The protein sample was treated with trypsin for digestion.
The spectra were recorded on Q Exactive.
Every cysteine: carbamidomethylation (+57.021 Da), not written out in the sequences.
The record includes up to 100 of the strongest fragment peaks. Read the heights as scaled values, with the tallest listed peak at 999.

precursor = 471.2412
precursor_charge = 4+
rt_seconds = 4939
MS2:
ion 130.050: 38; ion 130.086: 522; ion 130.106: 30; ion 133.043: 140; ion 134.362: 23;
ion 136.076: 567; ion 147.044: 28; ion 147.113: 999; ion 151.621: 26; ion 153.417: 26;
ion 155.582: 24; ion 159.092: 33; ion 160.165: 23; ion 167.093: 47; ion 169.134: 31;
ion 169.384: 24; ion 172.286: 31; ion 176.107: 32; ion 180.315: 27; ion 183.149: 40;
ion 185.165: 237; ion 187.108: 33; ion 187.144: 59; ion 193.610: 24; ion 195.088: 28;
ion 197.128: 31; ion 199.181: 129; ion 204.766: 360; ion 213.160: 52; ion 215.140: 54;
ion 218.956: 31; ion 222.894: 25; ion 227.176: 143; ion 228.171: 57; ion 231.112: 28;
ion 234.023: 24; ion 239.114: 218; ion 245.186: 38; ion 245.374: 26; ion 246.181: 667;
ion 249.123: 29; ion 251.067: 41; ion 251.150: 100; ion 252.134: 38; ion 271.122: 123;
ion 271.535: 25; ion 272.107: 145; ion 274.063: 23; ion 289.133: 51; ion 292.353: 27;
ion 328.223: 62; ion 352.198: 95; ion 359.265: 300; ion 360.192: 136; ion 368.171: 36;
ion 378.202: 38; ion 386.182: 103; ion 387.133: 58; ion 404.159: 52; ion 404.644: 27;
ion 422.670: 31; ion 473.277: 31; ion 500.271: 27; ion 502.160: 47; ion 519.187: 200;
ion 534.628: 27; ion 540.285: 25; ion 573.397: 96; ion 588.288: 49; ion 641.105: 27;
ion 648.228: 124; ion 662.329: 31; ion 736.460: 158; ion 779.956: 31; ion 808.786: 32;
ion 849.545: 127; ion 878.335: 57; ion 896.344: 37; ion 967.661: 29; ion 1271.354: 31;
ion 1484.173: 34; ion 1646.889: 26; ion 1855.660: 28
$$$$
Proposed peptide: CKDDEFTHLYTLIVK (prob. 0.99)
Formula: C85H132N20O26S; Calculated mass: 1880.9342 Da; Precursor error: +0.8 ppm; Explained intensity: 78%; Backbone bonds with an ion: 11 of 14; Residues the ladder does not order: C1-K2, F6-T7, T11-L12
Ions assigned: 147.113: y1+, 246.181: y2+, 359.265: y3+, 573.397: y5+, 736.460: y6+, 849.545: y7+, 289.133: b2+, 404.159: b3+, 519.187: b4+, 648.228: b5+, 896.344: b7+, 130.086: y1-NH3+, 228.171: y2-H2O+, 271.122: b2-H2O+, 272.107: b2-NH3+, 387.133: b3-NH3+, 502.160: b4-NH3+, 878.335: b7-H2O+, 133.043: a1+, 185.165: internal-IV-CO, 187.144: internal-TL-CO, 197.128: internal-TL-H2O, 199.181: internal-LI-CO, 213.160: internal-IV, 215.140: internal-TL, 227.176: internal-LI, 231.112: internal-FT-H2O, 239.114: internal-TH, 249.123: internal-FT, 251.150: internal-HL, 328.223: internal-TLI, 352.198: internal-THL, 360.192: internal-LYT-H2O, 368.171: internal-FTH-H2O, 378.202: internal-LYT, 386.182: internal-FTH, 136.076: imm(Y)